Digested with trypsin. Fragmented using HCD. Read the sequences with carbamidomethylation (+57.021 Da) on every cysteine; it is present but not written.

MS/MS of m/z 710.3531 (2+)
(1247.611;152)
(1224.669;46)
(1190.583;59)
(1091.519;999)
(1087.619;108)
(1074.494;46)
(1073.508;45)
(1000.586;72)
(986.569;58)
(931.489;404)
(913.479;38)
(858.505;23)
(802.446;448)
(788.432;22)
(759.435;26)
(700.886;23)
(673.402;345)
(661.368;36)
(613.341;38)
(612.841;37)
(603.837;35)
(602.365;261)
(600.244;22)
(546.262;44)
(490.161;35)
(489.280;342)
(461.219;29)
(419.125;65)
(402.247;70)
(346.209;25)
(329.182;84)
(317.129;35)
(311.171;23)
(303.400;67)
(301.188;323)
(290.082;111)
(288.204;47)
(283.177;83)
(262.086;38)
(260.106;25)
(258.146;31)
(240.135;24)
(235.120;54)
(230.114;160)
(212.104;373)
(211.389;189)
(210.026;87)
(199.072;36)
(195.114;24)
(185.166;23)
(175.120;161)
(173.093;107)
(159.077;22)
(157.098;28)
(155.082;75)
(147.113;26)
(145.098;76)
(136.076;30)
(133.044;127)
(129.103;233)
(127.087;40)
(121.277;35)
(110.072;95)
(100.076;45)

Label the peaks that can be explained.
175.120 (y1 +R); 288.204 (y2 +I); 402.247 (y3 +N); 489.280 (y4 +S); 602.365 (y5 +L); 673.402 (y6 +A); 802.446 (y7 +E); 931.489 (y8 +E); 1091.519 (y9 +C); 546.262 (y9++); 1190.583 (y10 +V); 1247.611 (y11 +G); 173.093 (b2 +AT); 230.114 (b3 +G); 329.182 (b4 +V); 913.479 (y8-H2O); 1073.508 (y9-H2O); 1074.494 (y9-NH3); 155.082 (b2-H2O); 212.104 (b3-H2O); 311.171 (b4-H2O); 600.244 (b6-H2O); 145.098 (a2); 301.188 (a4); 129.103 (int. GV-CO); 157.098 (int. GV); 159.077 (int. TG); 240.135 (int. TGV-H2O); 258.146 (int. TGV); 260.106 (int. VC); 262.086 (int. CE-CO); 290.082 (int. CE); 317.129 (int. GVC); 419.125 (int. CEE); 490.161 (int. CEEA); 133.044 (imm C(cam))

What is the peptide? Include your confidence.
ATGVCEEALSNIR
Assignment confidence: near certain, 99%
Competing matches: none close